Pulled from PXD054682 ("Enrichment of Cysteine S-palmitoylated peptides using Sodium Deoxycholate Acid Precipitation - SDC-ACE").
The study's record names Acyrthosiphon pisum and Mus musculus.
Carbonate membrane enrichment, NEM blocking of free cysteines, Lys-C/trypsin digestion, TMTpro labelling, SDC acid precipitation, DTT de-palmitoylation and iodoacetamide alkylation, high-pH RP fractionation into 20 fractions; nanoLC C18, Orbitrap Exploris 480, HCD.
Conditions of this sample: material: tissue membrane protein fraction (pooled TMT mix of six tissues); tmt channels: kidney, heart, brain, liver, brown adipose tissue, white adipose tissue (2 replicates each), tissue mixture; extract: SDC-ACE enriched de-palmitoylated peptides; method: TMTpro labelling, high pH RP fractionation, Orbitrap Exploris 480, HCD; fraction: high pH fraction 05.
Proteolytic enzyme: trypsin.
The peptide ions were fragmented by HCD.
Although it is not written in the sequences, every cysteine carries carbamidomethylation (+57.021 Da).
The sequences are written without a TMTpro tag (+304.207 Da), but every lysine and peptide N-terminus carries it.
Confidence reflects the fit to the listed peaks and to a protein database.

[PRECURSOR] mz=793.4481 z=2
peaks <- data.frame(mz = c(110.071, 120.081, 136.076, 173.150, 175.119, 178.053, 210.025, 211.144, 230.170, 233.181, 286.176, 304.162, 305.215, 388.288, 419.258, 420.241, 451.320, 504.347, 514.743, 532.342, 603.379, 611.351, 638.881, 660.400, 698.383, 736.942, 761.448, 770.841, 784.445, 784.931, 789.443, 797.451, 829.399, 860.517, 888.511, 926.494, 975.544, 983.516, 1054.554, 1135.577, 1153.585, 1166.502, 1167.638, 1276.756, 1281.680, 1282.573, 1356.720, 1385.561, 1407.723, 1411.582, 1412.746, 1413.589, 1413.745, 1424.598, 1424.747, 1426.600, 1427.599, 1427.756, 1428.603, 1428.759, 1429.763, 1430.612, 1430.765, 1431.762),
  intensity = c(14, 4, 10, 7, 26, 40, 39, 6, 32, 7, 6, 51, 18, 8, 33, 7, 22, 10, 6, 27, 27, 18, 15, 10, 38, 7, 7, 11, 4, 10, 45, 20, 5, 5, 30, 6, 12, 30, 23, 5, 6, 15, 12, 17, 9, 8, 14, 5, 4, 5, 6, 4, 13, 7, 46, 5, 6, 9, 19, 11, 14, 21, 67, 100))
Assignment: NLAGEVSCK (confident)
Modifications: only the fixed ones; Chemical formula: C55[13C]14H118N14[15N]4O21S; Calculated monoisotopic mass: 1584.8791 Da; Share of listed intensity explained: 37%; Bonds covered: 8 of 8; Protein match: Striated muscle-specific serine/threonine-protein kinase (Speg, Q62407); Position in protein: 1566-1574; Observed mass: 1584.882 Da
Peak labels:
- b5, 789.443
- y3, 698.383
- b1, 419.258
- b6, 888.511
- y6, 983.516
- b3, 603.379
- b2, 532.342
- y7, 1054.554
- y1, 451.320
- y4, 797.451
- cleaved tag, 305.215
- y2, 611.351
- y8, 1167.638
- b7, 975.544
- a2, 504.347
- b4, 660.400
- precursor-NH3++, 784.931
- a5, 761.448
- y5, 926.494
- b8, 1135.577
- a6, 860.517
- precursor-H2O++, 784.445